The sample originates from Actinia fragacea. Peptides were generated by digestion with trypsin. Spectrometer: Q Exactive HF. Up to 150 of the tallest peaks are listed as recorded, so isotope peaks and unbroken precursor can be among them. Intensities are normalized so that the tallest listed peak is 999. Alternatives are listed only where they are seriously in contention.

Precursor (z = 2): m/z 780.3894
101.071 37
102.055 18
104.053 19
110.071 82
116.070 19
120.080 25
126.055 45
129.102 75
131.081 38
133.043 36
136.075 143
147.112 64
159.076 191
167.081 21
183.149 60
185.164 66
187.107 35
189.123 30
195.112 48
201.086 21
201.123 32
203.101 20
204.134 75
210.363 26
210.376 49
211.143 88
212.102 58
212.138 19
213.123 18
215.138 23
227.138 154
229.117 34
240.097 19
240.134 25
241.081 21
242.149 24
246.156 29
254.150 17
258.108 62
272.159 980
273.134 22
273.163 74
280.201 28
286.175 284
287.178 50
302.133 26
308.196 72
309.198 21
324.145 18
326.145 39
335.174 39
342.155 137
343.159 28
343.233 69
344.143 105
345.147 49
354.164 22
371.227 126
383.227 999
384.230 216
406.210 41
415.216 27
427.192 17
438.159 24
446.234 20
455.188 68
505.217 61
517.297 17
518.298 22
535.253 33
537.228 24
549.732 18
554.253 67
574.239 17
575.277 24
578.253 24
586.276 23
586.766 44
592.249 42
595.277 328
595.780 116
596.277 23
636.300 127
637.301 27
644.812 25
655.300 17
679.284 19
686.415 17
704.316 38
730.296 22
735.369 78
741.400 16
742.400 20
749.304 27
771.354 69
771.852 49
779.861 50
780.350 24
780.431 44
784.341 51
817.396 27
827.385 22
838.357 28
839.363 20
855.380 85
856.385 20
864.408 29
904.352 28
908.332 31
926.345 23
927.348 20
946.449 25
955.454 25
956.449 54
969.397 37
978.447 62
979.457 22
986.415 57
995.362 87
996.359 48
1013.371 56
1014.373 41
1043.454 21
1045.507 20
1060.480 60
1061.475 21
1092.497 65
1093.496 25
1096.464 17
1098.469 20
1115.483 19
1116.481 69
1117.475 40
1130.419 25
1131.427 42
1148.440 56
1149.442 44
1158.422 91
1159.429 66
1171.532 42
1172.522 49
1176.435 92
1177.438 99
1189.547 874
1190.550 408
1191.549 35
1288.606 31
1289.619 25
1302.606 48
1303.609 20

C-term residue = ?
It is lysine (K).

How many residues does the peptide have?
15 amino acid residues.

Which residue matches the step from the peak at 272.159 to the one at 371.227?
A difference of 99.068 is observed; it matches valine (V), residue mass 99.068.

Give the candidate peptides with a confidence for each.
SALVPNNEVTEAMGK, firm

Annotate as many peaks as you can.
147.112 y1+, 204.134 y2+, 335.174 y3+, 406.210 y4+, 535.253 y5+, 636.300 y6+, 735.369 y7+, 864.408 y8+, 978.447 y9+, 1092.497 y10+, 1189.547 y11+, 595.277 y11++, 1288.606 y12+, 644.812 y12++, 159.076 b2+, 272.159 b3+, 371.227 b4+, 129.102 y1-H2O+, 187.107 y2-NH3+, 1171.532 y11-H2O+, 1172.522 y11-NH3+, 586.276 y11-H2O++, 586.766 y11-NH3++, 254.150 b3-H2O+, 131.081 a2+, 343.233 a4+, 201.086 internal EA, 201.123 internal VT, 212.102 internal PN, 229.117 internal EV, 302.133 internal TEA, 326.145 internal PNN, 343.159 internal NEV, 455.188 internal PNNE, 554.253 internal PNNEV, 655.300 internal PNNEVT, 102.055 imm(E), 104.053 imm(M), 273.163 b3+ 13C, 595.780 y11++ 13C, 596.277 y11++ 13C2, 637.301 y6+ 13C, 979.457 y9+ 13C, 1093.496 y10+ 13C, 1190.550 y11+ 13C, 1191.549 y11+ 13C2, 1289.619 y12+ 13C

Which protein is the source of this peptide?
4-hydroxyphenylpyruvate dioxygenase (LOC116288807, A0A6P8H8F0, Actinia tenebrosa), residues 745 to 759.

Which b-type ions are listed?
b2, b3 and b4.

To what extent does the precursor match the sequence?
The m/z should be 780.3903 in theory, so the error is -1.2 ppm.

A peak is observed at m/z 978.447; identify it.
m/z 978.447 = y9+; the last 9 residues (NEVTEAMGK), charge 1+.